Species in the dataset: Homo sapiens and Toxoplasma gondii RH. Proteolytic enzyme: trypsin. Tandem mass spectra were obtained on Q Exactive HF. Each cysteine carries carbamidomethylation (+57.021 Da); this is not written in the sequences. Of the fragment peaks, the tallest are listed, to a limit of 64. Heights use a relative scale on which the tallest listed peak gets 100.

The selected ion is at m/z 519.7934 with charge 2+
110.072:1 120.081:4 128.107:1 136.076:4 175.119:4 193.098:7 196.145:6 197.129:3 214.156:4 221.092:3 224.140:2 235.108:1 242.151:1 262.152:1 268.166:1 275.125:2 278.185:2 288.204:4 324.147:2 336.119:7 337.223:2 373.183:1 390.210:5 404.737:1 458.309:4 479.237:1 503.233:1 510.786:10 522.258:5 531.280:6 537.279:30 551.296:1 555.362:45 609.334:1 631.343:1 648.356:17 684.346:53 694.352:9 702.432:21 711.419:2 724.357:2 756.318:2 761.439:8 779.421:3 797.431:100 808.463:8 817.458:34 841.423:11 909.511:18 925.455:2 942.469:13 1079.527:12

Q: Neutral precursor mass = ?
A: Evaluating 2 × (m/z − 1.00728) gives 1037.572 Da.

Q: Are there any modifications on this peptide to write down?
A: No, none to report.

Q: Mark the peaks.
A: y1 175.119, y2 262.152, y3 390.210, y4 537.279, y5 684.346, y6 797.431, b2 242.151, y3-NH3 373.183, y6-H2O 779.421, b2-H2O 224.140, b3-H2O 337.223, a2 214.156, precursor-H2O²⁺ 510.786, immonium F 120.081

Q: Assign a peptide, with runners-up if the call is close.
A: QILFFQSR (0.99)
Probably mixed in: GYDFPAVLR, charge 2, m/z 519.28; its peaks: b2 221.092, y2 288.204, b3 336.119, y4 458.309, y5 555.362, y6 702.432, y7 817.458